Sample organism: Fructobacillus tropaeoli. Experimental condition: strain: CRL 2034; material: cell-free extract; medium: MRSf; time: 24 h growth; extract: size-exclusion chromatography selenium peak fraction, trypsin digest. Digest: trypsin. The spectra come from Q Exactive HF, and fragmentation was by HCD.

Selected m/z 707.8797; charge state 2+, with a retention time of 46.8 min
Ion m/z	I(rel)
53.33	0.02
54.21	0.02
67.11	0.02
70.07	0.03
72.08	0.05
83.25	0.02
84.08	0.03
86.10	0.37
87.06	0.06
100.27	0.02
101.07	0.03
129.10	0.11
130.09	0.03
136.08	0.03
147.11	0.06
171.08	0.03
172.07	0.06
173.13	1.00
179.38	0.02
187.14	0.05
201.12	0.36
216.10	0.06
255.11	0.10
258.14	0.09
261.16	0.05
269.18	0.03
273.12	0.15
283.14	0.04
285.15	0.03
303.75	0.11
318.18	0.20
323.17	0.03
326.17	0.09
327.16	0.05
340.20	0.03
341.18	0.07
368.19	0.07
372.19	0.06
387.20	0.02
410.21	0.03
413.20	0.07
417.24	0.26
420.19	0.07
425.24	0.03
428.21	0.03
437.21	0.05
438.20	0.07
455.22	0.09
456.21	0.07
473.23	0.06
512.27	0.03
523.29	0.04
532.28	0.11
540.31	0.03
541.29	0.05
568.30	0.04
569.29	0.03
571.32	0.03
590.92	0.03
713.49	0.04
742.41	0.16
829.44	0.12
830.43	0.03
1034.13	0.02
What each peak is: {"y(1)+": 147.11, "y(2)+": 261.16, "y(3)+": 318.18, "y(4)+": 417.24, "y(5)+": 532.28, "y(7)+": 742.41, "y(8)+": 829.44, "b(2)+": 201.12, "b(3)+": 258.14, "b(4)+": 372.19, "b(5)+": 473.23, "y(1)-H2O+": 129.10, "y(1)-NH3+": 130.09, "b(5)-H2O+": 455.22, "b(5)-NH3+": 456.21, "b(6)-NH3+": 569.29, "a(2)+": 173.13, "int(GN)": 172.07, "int(NT)": 216.10, "int(GNT-H2O)": 255.11, "int(GNT)": 273.12, "int(LGN)": 285.15, "int(PLD)": 326.17, "int(SPLD)": 413.20, "int(PLDV)": 425.24, "imm(P)": 70.07, "imm(V)": 72.08, "imm(K-NH3)": 84.08, "imm(L/I)": 86.10, "imm(N)": 87.06}
Assignment: SLGNTISPLDVGNK
Reliability: 0.99
Elemental formula: C60H103N17O22 | Theoretical neutral mass: 1413.7464 Da | Intensity explained: 75% | Stretches of unproven order: S1-L2, P8-L9